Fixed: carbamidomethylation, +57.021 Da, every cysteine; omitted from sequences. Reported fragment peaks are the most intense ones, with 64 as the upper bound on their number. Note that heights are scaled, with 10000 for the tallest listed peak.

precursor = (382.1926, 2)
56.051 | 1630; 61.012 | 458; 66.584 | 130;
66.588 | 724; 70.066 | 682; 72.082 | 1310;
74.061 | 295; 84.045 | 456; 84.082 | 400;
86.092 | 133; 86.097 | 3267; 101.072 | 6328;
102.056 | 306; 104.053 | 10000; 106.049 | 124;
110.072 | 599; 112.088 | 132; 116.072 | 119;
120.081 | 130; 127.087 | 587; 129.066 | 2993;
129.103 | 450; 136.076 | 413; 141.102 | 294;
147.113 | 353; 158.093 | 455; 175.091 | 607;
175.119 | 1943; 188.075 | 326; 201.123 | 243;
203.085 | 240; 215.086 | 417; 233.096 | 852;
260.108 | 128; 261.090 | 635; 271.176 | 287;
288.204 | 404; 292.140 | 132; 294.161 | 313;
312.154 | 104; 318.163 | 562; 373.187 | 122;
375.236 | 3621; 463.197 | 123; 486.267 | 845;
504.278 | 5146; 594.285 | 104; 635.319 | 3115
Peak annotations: 84.045 immonium E-H2O, 86.097 immonium L/I, 101.072 a2+, 102.056 immonium E, 104.053 immonium M, 112.088 immonium R-NH3, 129.066 b2+, 158.093 y1-NH3+, 175.091 int(AM-CO), 175.119 y1+, 201.123 int(SL), 203.085 int(AM), 233.096 int(ME-CO), 260.108 b3+, 261.090 int(ME), 271.176 y2-NH3+, 288.204 y2+, 318.163 y5++, 373.187 p-H2O++, 375.236 y3+, 486.267 y4-H2O+, 504.278 y4+, 635.319 y5+
Top hit: GAMESLR
Posterior probability: 0.99
Not ruled out: nothing close
Modifications: none; Molecular formula: C30H54N10O11S; Calculated monoisotopic mass: 762.3694 Da; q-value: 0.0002; Protein match: Ribosome-recycling factor (frr, A1B966); Location: 18-24; Protein's organism: Paracoccus denitrificans; Neutral mass: 762.371 Da; Order not fixed by the main ion series: G1-A2

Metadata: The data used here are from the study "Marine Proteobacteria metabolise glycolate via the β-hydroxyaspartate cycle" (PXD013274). The material is from Paracoccus denitrificans PD1222. Sample conditions: strain: PD1222; material: cells; time: mid-exponential phase; extract: SDS lysate, tryptic peptides (SP3). Digestion protease: trypsin. MS instrument: Q Exactive.